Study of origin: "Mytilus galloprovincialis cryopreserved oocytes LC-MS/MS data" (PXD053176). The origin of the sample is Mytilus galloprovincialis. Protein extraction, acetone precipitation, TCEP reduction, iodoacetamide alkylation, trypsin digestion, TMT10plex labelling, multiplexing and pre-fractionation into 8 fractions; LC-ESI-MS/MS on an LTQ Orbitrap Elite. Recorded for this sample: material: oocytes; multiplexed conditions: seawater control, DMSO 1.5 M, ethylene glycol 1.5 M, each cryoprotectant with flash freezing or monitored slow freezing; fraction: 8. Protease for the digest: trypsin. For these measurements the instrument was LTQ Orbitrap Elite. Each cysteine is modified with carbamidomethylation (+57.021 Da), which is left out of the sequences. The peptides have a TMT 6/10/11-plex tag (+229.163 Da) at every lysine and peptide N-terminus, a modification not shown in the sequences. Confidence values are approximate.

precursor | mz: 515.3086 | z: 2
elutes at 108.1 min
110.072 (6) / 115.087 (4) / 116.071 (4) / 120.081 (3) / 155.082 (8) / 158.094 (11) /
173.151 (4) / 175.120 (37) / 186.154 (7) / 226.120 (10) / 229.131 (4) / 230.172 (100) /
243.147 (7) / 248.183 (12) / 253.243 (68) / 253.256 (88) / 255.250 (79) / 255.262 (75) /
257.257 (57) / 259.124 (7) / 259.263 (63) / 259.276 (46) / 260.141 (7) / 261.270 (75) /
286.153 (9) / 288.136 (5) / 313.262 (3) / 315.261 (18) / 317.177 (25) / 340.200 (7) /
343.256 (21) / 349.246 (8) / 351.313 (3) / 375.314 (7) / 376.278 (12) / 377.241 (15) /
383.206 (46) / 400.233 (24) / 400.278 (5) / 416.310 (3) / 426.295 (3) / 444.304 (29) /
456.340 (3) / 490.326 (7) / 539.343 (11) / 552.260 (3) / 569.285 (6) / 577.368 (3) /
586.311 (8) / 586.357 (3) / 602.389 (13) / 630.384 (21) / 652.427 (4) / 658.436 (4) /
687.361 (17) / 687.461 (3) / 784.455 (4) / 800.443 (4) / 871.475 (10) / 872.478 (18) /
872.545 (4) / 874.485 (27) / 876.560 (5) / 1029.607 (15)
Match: ITWPGAR
Posterior probability: 95%
Not ruled out: none in contention
Modifications: only the fixed ones
Calculated mass: 1028.5970 Da
Precursor mass error: +5.5 ppm
Matched intensity: 33%
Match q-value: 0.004
From protein: DnaJ homolog subfamily B member 11 (MGAL_10B002755, A0A8B6DP55)
Location: 293-299
Protein's organism: Mytilus galloprovincialis
Labelled peaks: 175.120 -> y1 +R; 400.233 -> y4 +PGA; 586.311 -> y5 +W; 687.361 -> y6 +T; 343.256 -> b1 +I; 444.304 -> b2 +T; 630.384 -> b3 +W; 784.455 -> b5 +PG; 158.094 -> y1-NH3; 229.131 -> y2-NH3; 286.153 -> y3-NH3; 383.206 -> y4-NH3; 569.285 -> y5-NH3; 426.295 -> b2-H2O; 315.261 -> a1; 416.310 -> a2; 602.389 -> a3; 1029.607 -> parent; 226.120 -> PGA internal; 230.172 -> intact tag